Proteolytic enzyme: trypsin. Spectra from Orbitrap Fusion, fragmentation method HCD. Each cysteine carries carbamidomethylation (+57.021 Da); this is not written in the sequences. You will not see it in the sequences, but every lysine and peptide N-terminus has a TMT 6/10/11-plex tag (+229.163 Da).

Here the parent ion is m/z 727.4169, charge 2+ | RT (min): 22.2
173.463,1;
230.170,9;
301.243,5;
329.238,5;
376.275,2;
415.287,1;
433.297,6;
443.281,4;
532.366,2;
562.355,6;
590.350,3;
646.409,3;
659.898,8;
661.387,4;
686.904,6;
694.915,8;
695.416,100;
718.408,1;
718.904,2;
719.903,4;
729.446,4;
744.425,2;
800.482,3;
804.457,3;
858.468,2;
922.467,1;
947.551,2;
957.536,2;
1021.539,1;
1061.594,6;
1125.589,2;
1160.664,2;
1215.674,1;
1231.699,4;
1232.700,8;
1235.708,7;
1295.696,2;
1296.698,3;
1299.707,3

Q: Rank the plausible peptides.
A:
1. VNFAM[Oxidation]NVGK, probability 99%

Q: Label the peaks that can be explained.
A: 376.28 y1, 433.30 y2, 532.37 y3, 646.41 y4, 1125.59 y8, 329.24 b1, 443.28 b2, 590.35 b3, 661.39 b4, 922.47 b6, 1021.54 b7, 729.45 y5-CH4SO, 800.48 y6-CH4SO, 947.55 y7-CH4SO, 1061.59 y8-CH4SO, 744.43 b5-CH4SO, 858.47 b6-CH4SO, 957.54 b7-CH4SO, 301.24 a1, 415.29 a2, 562.36 a3, 695.42 parent-CH4SO^2, 718.41 parent-H2O^2, 718.90 parent-NH3^2, 230.17 tag ion